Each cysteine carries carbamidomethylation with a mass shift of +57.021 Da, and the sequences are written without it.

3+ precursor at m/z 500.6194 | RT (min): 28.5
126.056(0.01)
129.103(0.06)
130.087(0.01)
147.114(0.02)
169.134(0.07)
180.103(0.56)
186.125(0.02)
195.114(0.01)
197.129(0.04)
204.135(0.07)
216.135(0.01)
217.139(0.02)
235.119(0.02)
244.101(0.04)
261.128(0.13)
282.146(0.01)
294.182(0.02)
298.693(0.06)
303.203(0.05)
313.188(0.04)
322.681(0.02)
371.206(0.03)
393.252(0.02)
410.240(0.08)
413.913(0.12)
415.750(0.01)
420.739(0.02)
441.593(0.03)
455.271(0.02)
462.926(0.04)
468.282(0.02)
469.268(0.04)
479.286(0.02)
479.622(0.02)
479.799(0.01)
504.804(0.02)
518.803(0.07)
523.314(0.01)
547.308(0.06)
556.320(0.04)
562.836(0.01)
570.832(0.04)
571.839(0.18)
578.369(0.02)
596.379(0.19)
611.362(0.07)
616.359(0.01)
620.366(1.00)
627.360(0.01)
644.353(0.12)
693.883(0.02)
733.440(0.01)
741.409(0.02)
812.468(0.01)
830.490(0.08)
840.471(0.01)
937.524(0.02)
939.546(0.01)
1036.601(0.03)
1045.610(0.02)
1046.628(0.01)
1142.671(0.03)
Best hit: IM(+15.99)PPSKPHPPVVGK
Match confidence: 99%
Modifications: oxidation on M2; Elemental formula: C69H114N18O17S; Calculated monoisotopic mass: 1498.8330 Da; Precursor mass error: +2.2 ppm; Matched intensity: 69%; Backbone bonds with an ion: 11 of 13; Order not fixed by the main ion series: P9-V11
Matched peaks:
- y1, 147.114
- y2, 204.135
- y3, 303.203
- y6, 596.379
- y6++, 298.693
- y7, 733.440
- y8, 830.490
- y8++, 415.750
- y9++, 479.799
- y10, 1045.610
- y10++, 523.314
- y11, 1142.671
- y11++, 571.839
- y12++, 620.366
- y12+++, 413.913
- y13++, 693.883
- y13+++, 462.926
- b2, 261.128
- y1-H2O, 129.103
- y1-NH3, 130.087
- y2-H2O, 186.125
- y11-H2O++, 562.836
- y12-H2O++, 611.362
- b2-CH4SO, 197.129
- b3-CH4SO, 294.182
- b8-CH4SO, 840.471
- b9-CH4SO, 937.524
- precursor-CH4SO+++, 479.286
- internal PP, 195.114
- internal SK, 216.135
- internal PH, 235.119
- internal PPS, 282.146
- internal PSK, 313.188
- internal PPVV, 393.252
- internal PPSK, 410.240
- internal PHPPVV, 627.360
- internal PPSKPH, 644.353
- precursor-CH4SO+++ iso1, 479.622

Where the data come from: This one is from Homo sapiens. The enzyme used for digestion was trypsin. MS2 fragmentation method: HCD.